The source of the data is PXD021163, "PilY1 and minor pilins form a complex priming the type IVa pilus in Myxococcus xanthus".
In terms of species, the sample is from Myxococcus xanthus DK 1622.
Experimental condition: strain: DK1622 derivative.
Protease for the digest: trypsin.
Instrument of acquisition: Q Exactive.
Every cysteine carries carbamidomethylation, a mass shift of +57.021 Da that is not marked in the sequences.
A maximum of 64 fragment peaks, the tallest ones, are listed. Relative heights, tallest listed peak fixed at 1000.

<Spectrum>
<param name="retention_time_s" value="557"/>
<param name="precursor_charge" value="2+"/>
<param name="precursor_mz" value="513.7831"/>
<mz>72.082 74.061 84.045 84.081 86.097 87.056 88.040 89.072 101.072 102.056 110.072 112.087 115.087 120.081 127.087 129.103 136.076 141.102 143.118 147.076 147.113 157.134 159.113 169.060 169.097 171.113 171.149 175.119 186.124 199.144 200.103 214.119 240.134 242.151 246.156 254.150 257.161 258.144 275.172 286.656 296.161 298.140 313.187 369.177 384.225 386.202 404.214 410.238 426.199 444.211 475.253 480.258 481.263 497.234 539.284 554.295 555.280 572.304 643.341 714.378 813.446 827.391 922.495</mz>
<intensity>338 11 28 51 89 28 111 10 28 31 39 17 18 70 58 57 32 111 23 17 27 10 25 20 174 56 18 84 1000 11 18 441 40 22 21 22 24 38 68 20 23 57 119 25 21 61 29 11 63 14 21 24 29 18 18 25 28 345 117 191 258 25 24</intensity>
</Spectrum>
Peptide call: NVVAAPAEQK
Estimated confidence: 0.99
PTMs: none; Chemical formula: C44H75N13O15; Monoisotopic mass: 1025.5506 Da; Precursor error: +1.1 ppm; Cleavages seen: 8 of 9; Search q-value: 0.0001; Measured neutral mass: 1025.552 Da
Fragment ions: 147.113 (y1+), 275.172 (y2+), 404.214 (y3+), 475.253 (y4+), 572.304 (y5+), 286.656 (y5++), 643.341 (y6+), 714.378 (y7+), 813.446 (y8+), 214.119 (b2+), 313.187 (b3+), 384.225 (b4+), 129.103 (y1-H2O+), 257.161 (y2-H2O+), 258.144 (y2-NH3+), 386.202 (y3-H2O+), 554.295 (y5-H2O+), 555.280 (y5-NH3+), 296.161 (b3-NH3+), 87.056 (a1+), 186.124 (a2+), 141.102 (internal AP-CO), 143.118 (internal VA-CO), 169.097 (internal AP), 171.113 (internal VA), 171.149 (internal VV-CO), 199.144 (internal VV), 240.134 (internal AAP), 242.151 (internal VAA), 298.140 (internal PAE), 369.177 (internal APAE), 426.199 (internal PAEQ), 72.082 (imm V), 84.045 (imm E-H2O), 84.081 (imm K-NH3), 101.072 (imm Q), 102.056 (imm E)